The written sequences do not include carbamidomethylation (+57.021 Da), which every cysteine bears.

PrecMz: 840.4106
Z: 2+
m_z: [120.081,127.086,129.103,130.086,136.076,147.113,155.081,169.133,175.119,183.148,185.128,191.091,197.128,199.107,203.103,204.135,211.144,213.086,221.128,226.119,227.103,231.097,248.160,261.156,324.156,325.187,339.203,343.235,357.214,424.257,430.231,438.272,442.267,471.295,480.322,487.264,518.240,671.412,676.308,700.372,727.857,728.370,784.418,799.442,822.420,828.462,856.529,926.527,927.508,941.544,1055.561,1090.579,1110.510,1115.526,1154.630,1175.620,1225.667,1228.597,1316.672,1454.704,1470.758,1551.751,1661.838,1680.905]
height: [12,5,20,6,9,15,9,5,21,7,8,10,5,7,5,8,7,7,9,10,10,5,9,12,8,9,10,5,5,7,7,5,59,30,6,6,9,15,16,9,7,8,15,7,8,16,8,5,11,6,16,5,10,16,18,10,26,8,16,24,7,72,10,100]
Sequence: AGPPELTDDDLNPPTK
Confidence: 99%
Formula: C72H114N18O28
Intensity explained: 33%
Taxon: Streptomyces rimosus
Precursor neutral mass: 1678.807 Da
Interpreted peaks:
m/z 147.113: y1
m/z 248.160: y2
m/z 442.267: y4
m/z 784.418: y7
m/z 1115.526: y10
m/z 1228.597: y11
m/z 1454.704: y13
m/z 727.857: y13^2+
m/z 1551.751: y14
m/z 226.119: b3
m/z 129.103: y1-18
m/z 130.086: y1-17
m/z 424.257: y4-18
m/z 324.156: internal PPE
m/z 325.187: internal LNP

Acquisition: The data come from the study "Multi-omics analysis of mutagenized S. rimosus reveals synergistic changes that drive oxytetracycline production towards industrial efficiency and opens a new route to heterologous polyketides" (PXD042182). Material from Streptomyces rimosus subsp. rimosus was analysed. Sample conditions: material: cells. Proteins were subjected to digestion with trypsin. The data come from Q Exactive HF. These are deconvoluted peaks, so an ion of higher charge, the precursor included, can appear at its 1+ m/z.